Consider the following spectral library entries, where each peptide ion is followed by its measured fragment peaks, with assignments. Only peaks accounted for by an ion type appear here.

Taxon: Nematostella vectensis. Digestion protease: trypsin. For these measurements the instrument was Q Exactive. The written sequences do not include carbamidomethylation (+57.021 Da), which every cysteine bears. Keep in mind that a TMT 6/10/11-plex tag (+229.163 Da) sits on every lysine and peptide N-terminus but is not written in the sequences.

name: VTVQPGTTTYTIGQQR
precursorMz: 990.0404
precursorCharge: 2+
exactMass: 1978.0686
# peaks
101.0710 = 4 imm(Q)
112.0868 = 3 imm(R-NH3)
136.0752 = 3 imm(Y)
158.0918 = 3 y1-NH3
175.1183 = 18 y1
230.1693 = 65 intact tag
286.1499 = 6 y2-NH3
301.2424 = 35 a1
303.1761 = 3 y2
329.2373 = 53 b1
402.2897 = 4 a2
412.2740 = 6 b2-H2O
430.2848 = 53 b2
471.2289 = 3 y4-NH3
488.2559 = 9 y4
501.3578 = 16 a3
511.3425 = 11 b3-H2O
529.3527 = 45 b3
601.3389 = 6 y5
629.4159 = 17 a4
657.4106 = 73 b4
661.8376 = 2 y12 2+
702.3868 = 5 y6
716.8600 = 4 y13-H2O 2+
811.4858 = 3 b6
865.4480 = 5 y7
912.5298 = 3 b7
966.4972 = 6 y8
1013.5803 = 3 b8
1067.5438 = 6 y9
1114.6277 = 3 b9
1168.5936 = 3 y10
1225.6130 = 9 y11
1277.6852 = 3 b10
1304.6545 = 5 y12-H2O
1322.6654 = 100 y12
1378.7338 = 4 b11
1432.7108 = 5 y13-H2O
1433.6959 = 11 y13-NH3
1450.7239 = 23 y13
1549.7903 = 15 y14
1650.8370 = 32 y15
Confidence in the match: secure

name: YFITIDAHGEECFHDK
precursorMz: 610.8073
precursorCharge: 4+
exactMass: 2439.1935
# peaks
110.0712 = 100 imm(H)
120.0806 = 22 imm(F)
133.0426 = 5 imm(C(cam))
136.0752 = 4 imm(Y)
159.0758 = 2 int(DA-CO)
181.1077 = 5 int(AH-CO)
187.0707 = 5 int(DA)
187.1434 = 5 int(IT-CO)
195.0869 = 5 int(HG)
209.1026 = 9 int(AH)
215.1382 = 2 int(IT)
229.1175 = 3 int(ID)
230.1694 = 24 intact tag
253.0923 = 2 int(HD)
290.0799 = 2 int(EC)
316.1132 = 2 int(GEE)
324.1288 = 5 int(DAH)
330.1646 = 4 int(TID)
365.2370 = 3 a1
376.2744 = 30 y1
393.2321 = 14 b1
453.1708 = 3 int(HGEE)
491.3011 = 38 y2
512.3057 = 3 a2
540.3000 = 28 b2
625.3880 = 4 a3
628.3592 = 38 y3
653.3834 = 24 b3
736.4203 = 12 b4-H2O
754.4307 = 24 b4
775.4270 = 7 y4
849.5062 = 3 b5-H2O
867.5144 = 2 b5
935.4570 = 7 y5
982.5413 = 21 b6
1046.4902 = 4 y6-H2O
1053.5782 = 7 b7
1064.4999 = 6 y6
1190.6375 = 3 b8
1193.5414 = 4 y7
1232.5543 = 3 y8-H2O
1247.6570 = 3 b9
1250.5623 = 30 y8
1376.6987 = 4 b10
1387.6206 = 24 y9
1458.6577 = 6 y10
1505.7421 = 5 b11
1573.6844 = 4 y11
1637.7753 = 2 a12
1665.7725 = 2 b12
Confidence in the match: secure